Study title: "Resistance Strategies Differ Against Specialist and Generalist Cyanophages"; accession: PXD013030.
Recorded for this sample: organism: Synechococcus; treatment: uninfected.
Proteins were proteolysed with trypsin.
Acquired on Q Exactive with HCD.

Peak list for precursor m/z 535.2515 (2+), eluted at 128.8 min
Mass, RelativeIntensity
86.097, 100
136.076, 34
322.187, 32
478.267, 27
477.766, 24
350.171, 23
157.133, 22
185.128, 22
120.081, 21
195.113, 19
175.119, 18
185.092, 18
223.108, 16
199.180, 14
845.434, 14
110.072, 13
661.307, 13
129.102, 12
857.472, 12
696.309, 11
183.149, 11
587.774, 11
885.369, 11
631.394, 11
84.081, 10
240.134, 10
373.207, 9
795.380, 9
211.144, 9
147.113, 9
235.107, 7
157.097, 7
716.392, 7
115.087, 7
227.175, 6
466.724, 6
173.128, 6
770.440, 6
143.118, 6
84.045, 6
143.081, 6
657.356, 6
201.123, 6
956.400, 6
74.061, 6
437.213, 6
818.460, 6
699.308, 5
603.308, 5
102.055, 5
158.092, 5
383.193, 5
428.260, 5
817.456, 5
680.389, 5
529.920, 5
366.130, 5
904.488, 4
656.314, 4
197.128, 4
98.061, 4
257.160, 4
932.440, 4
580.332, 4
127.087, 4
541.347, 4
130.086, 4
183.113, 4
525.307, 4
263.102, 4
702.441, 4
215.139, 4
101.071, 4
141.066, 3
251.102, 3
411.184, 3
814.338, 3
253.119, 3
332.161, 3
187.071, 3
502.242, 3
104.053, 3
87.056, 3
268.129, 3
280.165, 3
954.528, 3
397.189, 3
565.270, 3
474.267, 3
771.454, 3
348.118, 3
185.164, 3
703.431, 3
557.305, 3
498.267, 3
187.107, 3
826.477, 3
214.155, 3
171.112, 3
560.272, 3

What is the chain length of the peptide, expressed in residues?
Its length is 9 residues.

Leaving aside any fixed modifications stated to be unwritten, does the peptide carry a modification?
Yes, this peptide has deamidation on N7.

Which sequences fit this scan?
IAADFDN(+0.98)FR, 99%

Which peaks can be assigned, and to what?
175.119 y1 +R
322.187 y2 +F
437.213 y3 +N(+0.98)
699.308 y5 +FD
814.338 y6 +D
885.369 y7 +A
956.400 y8 +A
185.128 b2 +IA
158.092 y1-NH3
157.133 a2
86.097 imm(L/I)
120.081 imm(F)

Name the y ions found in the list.
y1, y2, y3, y5, y6, y7 and y8.

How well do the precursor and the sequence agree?
Taking 535.2511 as the calculated m/z, the error equals +0.8 ppm.